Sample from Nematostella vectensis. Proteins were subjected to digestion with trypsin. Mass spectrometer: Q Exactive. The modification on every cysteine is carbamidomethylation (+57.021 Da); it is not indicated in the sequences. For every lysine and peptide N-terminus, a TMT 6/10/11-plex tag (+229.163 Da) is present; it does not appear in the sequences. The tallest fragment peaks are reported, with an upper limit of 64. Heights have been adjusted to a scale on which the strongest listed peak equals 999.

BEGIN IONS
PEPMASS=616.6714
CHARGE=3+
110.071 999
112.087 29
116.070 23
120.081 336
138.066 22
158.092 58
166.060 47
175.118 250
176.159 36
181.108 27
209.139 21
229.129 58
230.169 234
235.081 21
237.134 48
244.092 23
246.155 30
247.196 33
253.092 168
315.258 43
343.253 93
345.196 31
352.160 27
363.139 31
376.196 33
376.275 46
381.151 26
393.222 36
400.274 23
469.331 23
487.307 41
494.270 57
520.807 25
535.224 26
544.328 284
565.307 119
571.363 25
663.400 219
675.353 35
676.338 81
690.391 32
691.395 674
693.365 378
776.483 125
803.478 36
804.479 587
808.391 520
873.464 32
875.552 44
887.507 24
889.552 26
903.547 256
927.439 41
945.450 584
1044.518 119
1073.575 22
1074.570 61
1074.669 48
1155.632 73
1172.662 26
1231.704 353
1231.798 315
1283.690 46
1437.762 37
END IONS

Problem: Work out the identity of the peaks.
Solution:
- 175.12: y1
- 246.16: y2
- 393.22: y3
- 494.27: y4
- 565.31: y5
- 693.37: y6
- 808.39: y7
- 945.45: y8
- 1044.52: y9
- 343.25: b1
- 400.27: b2
- 487.31: b3
- 544.33: b4
- 691.40: b5
- 804.48: b6
- 903.55: b7
- 520.81: b8 2+
- 1155.63: b9
- 1283.69: b10
- 158.09: y1-NH3
- 229.13: y2-NH3
- 376.20: y3-NH3
- 675.35: y6-H2O
- 676.34: y6-NH3
- 927.44: y8-H2O
- 1437.76: b12-H2O
- 315.26: a1
- 663.40: a5
- 776.48: a6
- 875.55: a7
- 209.14: int VH-CO
- 237.13: int VH
- 244.09: int DQ
- 253.09: int HD
- 352.16: int VHD
- 381.15: int HDQ
- 110.07: H immonium
- 112.09: R-NH3 immonium
- 120.08: F immonium
- 230.17: intact tag

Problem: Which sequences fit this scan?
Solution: IGSGFLVHDQATFAR (prob. 0.99)

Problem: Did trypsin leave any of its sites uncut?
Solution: Missed sites: 0.

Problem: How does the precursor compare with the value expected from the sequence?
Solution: Calculated m/z: 616.6704; error: +1.7 ppm.

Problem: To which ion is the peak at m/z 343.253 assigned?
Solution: The ion observed at m/z 343.253 is b1. It represents the first residue (I), charge 1+.